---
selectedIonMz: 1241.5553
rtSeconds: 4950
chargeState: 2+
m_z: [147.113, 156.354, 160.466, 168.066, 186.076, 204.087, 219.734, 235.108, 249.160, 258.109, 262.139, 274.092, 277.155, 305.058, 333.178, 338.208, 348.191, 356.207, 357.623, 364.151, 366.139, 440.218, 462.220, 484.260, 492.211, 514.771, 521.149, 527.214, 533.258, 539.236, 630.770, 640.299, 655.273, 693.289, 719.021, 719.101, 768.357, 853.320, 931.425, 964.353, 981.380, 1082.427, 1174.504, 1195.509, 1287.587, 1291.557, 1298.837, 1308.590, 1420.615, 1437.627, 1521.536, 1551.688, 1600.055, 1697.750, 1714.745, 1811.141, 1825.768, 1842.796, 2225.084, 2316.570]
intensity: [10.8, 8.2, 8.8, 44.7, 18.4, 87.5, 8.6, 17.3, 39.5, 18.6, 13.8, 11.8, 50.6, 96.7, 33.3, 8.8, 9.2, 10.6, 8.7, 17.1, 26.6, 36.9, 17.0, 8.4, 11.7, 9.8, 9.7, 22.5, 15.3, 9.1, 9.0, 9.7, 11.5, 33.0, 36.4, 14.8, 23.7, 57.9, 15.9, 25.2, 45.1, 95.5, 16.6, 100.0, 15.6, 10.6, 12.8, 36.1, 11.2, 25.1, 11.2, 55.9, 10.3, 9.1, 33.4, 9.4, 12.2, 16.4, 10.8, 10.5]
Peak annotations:
147.113: y1
235.108: int YA
249.160: a2
258.109: int EQ
262.139: y2
277.155: b2
333.178: y3
364.151: int YAE
440.218: b3
462.220: y4
492.211: int YAEQ
521.149: int C(+57.02)C(+57.02)AE
527.214: int YYAE
533.258: y5
640.299: b5
693.289: y6
768.357: b6
853.320: y7
931.425: b7
964.353: y8-NH3
981.380: y8
1082.427: y9
1174.504: b9
1195.509: y10
1287.587: b10
1291.557: y11-NH3
1308.590: y11
1420.615: y12-NH3
1437.627: y12
1551.688: y13
1714.745: y14
1825.768: y15-NH3
1842.796: y15
Possible identities: {"LYYAEQYNEILTQC(+57.02)C(+57.02)AEADK": "99%"}
Mass error: +5.3 ppm
Share of listed intensity explained: 65%
Bond coverage: 17 of 19
Protein match: Albumin (Alb, P07724)
Position in protein: 179-198
Observed mass: 2481.096 Da
Cleavage: one end was not made by the enzyme

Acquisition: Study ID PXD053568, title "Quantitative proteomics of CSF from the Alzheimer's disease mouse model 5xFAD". The sample was taken from Mus musculus. Digest: trypsin. Instrument used: Q Exactive HF. Fragmentation used: HCD.